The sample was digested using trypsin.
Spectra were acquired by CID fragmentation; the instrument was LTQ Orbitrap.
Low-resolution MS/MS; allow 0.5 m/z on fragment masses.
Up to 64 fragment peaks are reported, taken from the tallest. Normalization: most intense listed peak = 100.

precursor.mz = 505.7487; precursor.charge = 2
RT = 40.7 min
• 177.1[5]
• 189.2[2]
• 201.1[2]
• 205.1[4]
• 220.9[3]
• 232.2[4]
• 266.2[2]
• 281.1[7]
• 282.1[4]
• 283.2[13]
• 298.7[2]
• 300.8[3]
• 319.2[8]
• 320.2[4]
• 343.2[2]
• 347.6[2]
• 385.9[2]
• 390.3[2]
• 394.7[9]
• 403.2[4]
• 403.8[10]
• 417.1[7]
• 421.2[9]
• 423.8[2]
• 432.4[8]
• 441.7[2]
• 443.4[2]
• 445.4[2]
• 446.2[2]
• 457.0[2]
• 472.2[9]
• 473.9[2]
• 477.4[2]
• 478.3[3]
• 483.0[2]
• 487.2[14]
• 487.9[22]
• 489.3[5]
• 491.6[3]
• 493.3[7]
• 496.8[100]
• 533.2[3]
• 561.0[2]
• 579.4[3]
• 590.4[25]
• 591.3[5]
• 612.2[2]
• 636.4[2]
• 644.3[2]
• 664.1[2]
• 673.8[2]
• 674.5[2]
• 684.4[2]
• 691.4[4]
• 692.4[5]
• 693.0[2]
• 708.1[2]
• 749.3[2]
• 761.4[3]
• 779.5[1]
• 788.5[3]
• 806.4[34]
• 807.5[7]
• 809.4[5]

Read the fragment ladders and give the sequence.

The uncharged mass of the precursor at m/z 505.7487 (2+) is 1009.483 Da.

y series, read from the C-terminus, beginning at water plus a proton (19.018):
y2 232.2: +213.2 = a gap consistent with G + R, or N + V
y3 319.2: +87.0 = S
y4 432.4: +113.2 = L/I
y6 590.4: +158.0 = a gap consistent with A + S, or G + T
y7 691.4: +101.0 = T
y8 806.4: +115.0 = D
The last y ion falls 204.1 short of MH+, which corresponds to a gap consistent with C + T, or F + G, or G + M(+15.99)

b ions read from the N-terminal end; the starting point is a proton (1.007):
b2 205.1: +204.1 = a gap consistent with C + T, or F + G, or G + M(+15.99)
b3 320.2: +115.1 = D
b4 421.2: +101.0 = T
b5 478.3: +57.1 = G
b7 692.4: +214.1 = a gap consistent with D + V, or L/I + T
Gap between the last b ion and the whole peptide (MH+, less water): 300.1 = a gap consistent with H + Y, or N + W

From b 478.3, y 432.4 and the neutral mass: 100.8 = T

Partial sequence: [gap 204.1]DTGTLS[gap 213.2]. Any L could be I.

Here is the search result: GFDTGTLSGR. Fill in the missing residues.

- GF: calculated 204.090, observed 204.1
- GR: calculated 213.123, observed 213.2
Its calculated mass is 1009.483 Da, and the precursor gives 1009.483.

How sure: high
Ion assignments: 496.8 [precursor-H2O^2+], 806.4 [y8], 590.4 [y6], 403.8 [y8^2+], 421.2 [b4], 394.7 [y8-H2O^2+], 319.2 [y3], 432.4 [y4], 807.5 [y8 isotope], 177.1 [a2], 692.4 [b7], 591.3 [y6 isotope], 691.4 [y7], 205.1 [b2], 403.2 [b4-H2O], 232.2 [y2], 320.2 [b3], 761.4 [b8-H2O], 478.3 [b5], 788.5 [y8-H2O]